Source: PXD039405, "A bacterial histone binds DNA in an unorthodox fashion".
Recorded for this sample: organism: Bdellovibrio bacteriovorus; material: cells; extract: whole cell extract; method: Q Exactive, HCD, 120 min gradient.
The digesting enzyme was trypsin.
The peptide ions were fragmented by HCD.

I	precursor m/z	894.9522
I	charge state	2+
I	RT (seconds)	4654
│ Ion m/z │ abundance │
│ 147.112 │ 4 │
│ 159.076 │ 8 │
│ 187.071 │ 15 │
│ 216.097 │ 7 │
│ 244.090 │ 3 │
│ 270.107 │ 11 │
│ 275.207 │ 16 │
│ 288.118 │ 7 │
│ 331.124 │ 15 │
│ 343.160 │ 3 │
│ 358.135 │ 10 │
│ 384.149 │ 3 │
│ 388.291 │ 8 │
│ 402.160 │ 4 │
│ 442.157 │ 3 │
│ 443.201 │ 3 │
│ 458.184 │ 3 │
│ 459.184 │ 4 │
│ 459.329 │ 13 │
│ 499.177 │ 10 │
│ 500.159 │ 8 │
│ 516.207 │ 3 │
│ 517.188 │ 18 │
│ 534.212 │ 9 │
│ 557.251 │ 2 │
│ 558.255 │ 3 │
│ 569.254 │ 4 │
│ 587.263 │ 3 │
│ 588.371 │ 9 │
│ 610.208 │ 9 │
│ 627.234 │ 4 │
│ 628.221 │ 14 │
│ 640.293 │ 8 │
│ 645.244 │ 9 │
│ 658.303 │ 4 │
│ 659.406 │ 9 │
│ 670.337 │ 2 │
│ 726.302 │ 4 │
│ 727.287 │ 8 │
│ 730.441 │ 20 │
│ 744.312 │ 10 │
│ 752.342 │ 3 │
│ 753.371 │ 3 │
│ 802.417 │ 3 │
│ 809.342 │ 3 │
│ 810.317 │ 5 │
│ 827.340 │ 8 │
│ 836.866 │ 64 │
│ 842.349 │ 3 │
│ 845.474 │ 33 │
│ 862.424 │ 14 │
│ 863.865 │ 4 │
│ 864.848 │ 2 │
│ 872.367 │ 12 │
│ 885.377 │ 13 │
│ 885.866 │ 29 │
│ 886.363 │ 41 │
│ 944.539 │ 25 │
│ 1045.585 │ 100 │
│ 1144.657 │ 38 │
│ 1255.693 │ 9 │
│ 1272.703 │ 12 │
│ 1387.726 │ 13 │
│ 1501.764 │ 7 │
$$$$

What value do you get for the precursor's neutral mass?
The expression (m/z − 1.00728) × 2 evaluates to 1787.890 Da.

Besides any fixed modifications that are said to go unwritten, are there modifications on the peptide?
No reportable modification.

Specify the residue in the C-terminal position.
The residue is lysine (K).

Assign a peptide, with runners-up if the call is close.
DATNDQVTVDAAEAIKK
Conf.: firm
Runners-up: none in contention

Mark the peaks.
- y1, 147.112
- a2, 159.076
- b2, 187.071
- int. TN, 216.097
- int. DQ, 244.090
- b3-H2O, 270.107
- y2, 275.207
- b3, 288.118
- int. TND, 331.124
- int. DQV, 343.160
- int. NDQ, 358.135
- b4-H2O, 384.149
- y3, 388.291
- b4, 402.160
- int. TNDQ, 459.184
- y4, 459.329
- b5-H2O, 499.177
- b5-NH3, 500.159
- b5, 517.188
- y5, 588.371
- b6-H2O, 627.234
- b6-NH3, 628.221
- b6, 645.244
- y6, 659.406
- b7-H2O, 726.302
- b7-NH3, 727.287
- y7, 730.441
- b7, 744.312
- b8-H2O, 827.340
- y8, 845.474
- y9, 944.539
- y10, 1045.585
- y11, 1144.657
- y12-NH3, 1255.693
- y12, 1272.703
- y13, 1387.726
- y14, 1501.764

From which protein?
Isocitrate dehydrogenase [NADP] (B9G79_01070, A0A1Z3N448, Bdellovibrio bacteriovorus), residues 50 to 66 (not unique: other genes encoding it, 3).

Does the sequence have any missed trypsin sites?
The sequence shows 1: after K16.